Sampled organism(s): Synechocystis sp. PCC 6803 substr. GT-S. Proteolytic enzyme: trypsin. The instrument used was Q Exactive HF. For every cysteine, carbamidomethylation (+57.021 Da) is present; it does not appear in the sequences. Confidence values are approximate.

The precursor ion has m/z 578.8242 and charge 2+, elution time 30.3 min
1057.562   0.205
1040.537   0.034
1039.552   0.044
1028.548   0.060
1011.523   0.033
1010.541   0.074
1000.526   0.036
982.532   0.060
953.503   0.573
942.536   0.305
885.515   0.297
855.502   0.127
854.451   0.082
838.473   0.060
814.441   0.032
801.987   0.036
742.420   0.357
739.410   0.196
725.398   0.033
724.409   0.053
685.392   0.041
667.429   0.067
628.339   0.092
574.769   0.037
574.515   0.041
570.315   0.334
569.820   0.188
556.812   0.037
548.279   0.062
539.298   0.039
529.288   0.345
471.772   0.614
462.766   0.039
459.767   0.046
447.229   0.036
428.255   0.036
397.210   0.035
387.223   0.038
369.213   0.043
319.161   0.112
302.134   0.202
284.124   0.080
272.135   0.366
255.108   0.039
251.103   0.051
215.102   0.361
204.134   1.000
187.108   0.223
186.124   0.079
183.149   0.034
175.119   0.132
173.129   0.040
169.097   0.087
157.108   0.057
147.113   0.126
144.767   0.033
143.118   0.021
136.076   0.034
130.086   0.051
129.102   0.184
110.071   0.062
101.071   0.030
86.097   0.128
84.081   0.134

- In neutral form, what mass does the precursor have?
  (m/z − 1.00728) × 2 = 1155.634 Da.

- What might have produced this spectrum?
  VDSLGRPIDGK - 90%

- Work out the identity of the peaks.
  204.134 (y2) | 471.772 (y9(2+)) | 953.503 (b9) | 215.102 (b2) | 742.420 (y7) | 942.536 (y9) | 187.108 (a2) | 1057.562 (y10) | 302.134 (b3) | 129.102 (y1-H2O) | 84.081 (imm K-NH3) | 86.097 (imm L/I) | 855.502 (y8) | 147.113 (y1) | 319.161 (y3) | 628.339 (b6) | 284.124 (b3-H2O) | 186.124 (y2-H2O) | 838.473 (b8) | 724.409 (y7-H2O) | 130.086 (y1-NH3) | 1039.552 (y10-H2O) | 685.392 (y6) | 462.766 (y9-H2O(2+)) | 428.255 (y8(2+)) | 397.210 (b4-H2O) | 1040.537 (y10-NH3) | 725.398 (b7)

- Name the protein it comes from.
  ATP synthase subunit alpha (atpA, P27179), residues 109 to 119.

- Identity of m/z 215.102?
  m/z 215.102 = b2; the first 2 residues (VD), charge 1+.

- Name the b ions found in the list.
  b2, b3, b6, b7, b8 and b9.